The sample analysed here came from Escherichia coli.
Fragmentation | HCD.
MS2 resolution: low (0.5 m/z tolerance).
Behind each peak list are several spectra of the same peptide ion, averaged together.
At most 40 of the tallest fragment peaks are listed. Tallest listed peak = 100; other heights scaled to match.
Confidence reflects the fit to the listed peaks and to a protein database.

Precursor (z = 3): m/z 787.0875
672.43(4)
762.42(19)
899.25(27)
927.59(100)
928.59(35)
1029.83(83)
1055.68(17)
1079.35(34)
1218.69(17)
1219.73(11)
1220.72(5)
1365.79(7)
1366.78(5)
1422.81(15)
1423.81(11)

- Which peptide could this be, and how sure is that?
  TTVFNC[+57.0215]LTGFYKPTGGTILLR
How sure: 99%

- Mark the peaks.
  m/z 672.43: y6
m/z 762.42: y14²⁺
m/z 899.25: y16²⁺
m/z 927.59: y9
m/z 928.59: y9+i
m/z 1029.83: y18²⁺
m/z 1055.68: y10
m/z 1079.35: y19²⁺
m/z 1218.69: y11
m/z 1219.73: y11+i
m/z 1365.79: y12
m/z 1366.78: y12+i
m/z 1422.81: y13
m/z 1423.81: y13+i

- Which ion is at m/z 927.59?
  Assignment for m/z 927.59: y9, i.e. the last 9 residues (PTGGTILLR), charge 1+.